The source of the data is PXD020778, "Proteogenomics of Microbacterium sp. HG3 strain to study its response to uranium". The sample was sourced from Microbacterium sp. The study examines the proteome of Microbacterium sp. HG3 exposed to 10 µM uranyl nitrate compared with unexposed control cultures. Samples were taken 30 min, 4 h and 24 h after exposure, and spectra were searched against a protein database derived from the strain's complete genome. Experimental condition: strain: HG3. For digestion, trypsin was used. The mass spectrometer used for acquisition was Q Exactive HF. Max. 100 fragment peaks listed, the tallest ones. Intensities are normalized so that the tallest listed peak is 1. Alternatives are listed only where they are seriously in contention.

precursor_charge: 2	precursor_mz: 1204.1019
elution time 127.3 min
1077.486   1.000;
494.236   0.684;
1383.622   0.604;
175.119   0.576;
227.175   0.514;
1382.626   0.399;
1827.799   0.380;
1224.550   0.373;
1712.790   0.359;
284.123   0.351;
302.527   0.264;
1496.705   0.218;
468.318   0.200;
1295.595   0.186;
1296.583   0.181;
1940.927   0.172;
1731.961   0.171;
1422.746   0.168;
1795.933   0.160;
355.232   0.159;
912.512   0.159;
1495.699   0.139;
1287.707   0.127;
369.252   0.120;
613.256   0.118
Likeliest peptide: LLVAALDSELSAFPEELDGFDR
Confidence: probable
Theoretical neutral mass: 2406.1955 Da
Cleavages seen: 9 of 21
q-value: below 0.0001
Explained peaks:
175.119 y1
227.175 b2
355.232 int LVAA
468.318 b5
494.236 y4
912.512 b9
1077.486 y9
1224.550 y10
1295.595 y11
1382.626 y12
1383.622 y12 M+1
1495.699 y13
1496.705 y13 M+1